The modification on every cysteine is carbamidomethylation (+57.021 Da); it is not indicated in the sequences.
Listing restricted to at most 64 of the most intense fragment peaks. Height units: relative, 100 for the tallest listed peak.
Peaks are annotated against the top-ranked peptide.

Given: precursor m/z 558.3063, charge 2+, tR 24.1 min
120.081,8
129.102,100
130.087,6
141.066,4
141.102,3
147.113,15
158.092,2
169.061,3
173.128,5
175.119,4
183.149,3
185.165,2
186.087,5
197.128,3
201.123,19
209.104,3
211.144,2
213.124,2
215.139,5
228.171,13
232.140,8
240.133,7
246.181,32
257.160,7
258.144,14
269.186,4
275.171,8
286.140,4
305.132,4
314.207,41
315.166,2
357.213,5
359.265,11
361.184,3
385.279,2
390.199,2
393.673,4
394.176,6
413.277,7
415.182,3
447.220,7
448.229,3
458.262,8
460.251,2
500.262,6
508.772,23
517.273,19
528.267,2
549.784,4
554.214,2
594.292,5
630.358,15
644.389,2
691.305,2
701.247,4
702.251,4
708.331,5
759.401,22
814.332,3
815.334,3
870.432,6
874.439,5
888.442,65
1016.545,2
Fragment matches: {"y8": 888.442, "y9++": 508.772, "y7": 759.401, "y5": 517.273, "y6": 630.358, "b2": 228.171, "y2": 232.140, "y8-H2O": 870.432, "y9-NH3++": 500.262, "b3": 357.213, "internal GVE": 286.140, "y1": 175.119, "y3": 361.184, "y9": 1016.545, "y1-NH3": 158.092, "y4": 460.251, "b2-NH3": 211.144}
Putative peptide: VKEELGVEGR
Estimated confidence: 99%
PTMs: none
Molecular formula: C47H82N14O17
Theoretical neutral mass: 1114.5982 Da
Mass error: -0.2 ppm
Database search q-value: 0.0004

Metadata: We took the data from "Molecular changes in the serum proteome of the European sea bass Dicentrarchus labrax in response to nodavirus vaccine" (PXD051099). Sample origin: Dicentrarchus labrax. The sample: material: blood serum. Enzymatic digestion was performed using trypsin. The mass spectrometer used for acquisition was Orbitrap Exploris 480.